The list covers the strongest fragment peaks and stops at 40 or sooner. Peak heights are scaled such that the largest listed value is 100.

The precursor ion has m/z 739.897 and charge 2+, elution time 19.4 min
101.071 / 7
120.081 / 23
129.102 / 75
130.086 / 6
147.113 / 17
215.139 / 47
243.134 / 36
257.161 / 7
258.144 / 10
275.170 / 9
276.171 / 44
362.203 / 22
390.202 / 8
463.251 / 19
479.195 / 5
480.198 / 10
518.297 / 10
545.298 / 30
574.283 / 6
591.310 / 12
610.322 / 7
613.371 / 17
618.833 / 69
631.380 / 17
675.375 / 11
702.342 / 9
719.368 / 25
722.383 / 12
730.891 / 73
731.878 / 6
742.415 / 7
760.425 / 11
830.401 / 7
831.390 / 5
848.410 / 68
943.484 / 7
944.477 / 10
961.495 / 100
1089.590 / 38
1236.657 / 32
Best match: EIFKLEQQTSQK
Confidence: secure
Next best: none found
Elemental formula: C65H107N17O22 | Explained intensity: 95% | Bond coverage: 11 of 11 | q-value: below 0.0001 | Protein: SsrA-binding protein (smpB, B2ULK9) | Organism: Akkermansia muciniphila | Order not fixed by the main ion series: none
Fragment assignments:
961.495	y8
129.102	y1-H2O
730.891	precursor-H2O++
618.833	y10++
848.410	y7
215.139	a2
276.171	FK internal
1089.590	y9
243.134	b2
1236.657	y10
545.298	y9++
719.368	y6
120.081	immonium F
362.203	y3
463.251	y4
147.113	y1
631.380	b5
613.371	b5-H2O
591.310	y5
760.425	b6
675.375	y11++
258.144	y2-NH3
518.297	b4
702.342	y6-NH3
275.170	y2
390.202	b3
101.071	immonium Q
742.415	b6-H2O
830.401	y7-H2O
257.161	y2-H2O
943.484	y8-H2O
610.322	y10-NH3++
130.086	y1-NH3
574.283	y5-NH3
831.390	y7-NH3

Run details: Sample: Akkermansia muciniphila ATCC BAA-835. The sample: strain: MucT (ATCC BAA-835); material: cells; medium: basal medium; treatment: vehicle control; time: 12 h. Protease used: trypsin. Spectra were acquired by HCD fragmentation; the instrument was Orbitrap Exploris 480.